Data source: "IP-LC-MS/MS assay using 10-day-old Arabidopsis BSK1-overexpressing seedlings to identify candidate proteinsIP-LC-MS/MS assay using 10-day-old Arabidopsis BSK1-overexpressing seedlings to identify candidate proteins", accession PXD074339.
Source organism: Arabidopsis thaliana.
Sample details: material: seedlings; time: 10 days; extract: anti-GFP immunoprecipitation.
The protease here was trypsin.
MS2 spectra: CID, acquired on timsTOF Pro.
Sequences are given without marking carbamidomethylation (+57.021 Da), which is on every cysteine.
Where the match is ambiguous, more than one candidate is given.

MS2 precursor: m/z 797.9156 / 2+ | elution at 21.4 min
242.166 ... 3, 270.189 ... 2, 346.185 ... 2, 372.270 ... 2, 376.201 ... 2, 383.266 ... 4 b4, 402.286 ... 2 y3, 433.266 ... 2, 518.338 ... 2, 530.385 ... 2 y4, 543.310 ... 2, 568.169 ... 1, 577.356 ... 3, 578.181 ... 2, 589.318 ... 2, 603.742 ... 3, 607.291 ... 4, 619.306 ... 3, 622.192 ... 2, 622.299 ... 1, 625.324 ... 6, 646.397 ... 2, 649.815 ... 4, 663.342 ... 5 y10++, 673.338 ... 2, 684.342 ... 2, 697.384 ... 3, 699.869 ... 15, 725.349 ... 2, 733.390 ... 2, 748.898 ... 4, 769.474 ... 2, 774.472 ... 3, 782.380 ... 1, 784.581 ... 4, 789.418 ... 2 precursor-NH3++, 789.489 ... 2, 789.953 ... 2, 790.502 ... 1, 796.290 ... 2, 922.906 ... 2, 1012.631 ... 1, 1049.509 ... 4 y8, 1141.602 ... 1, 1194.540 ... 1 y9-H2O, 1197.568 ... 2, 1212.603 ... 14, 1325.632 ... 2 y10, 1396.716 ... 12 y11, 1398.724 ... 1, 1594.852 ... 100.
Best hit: VVAIYCDEDKVKR
Match confidence: 0.90
Explained intensity: 13%; Backbone bonds with an ion: 6 of 12; Order not shown by the fragments: C6-D9, V11-R13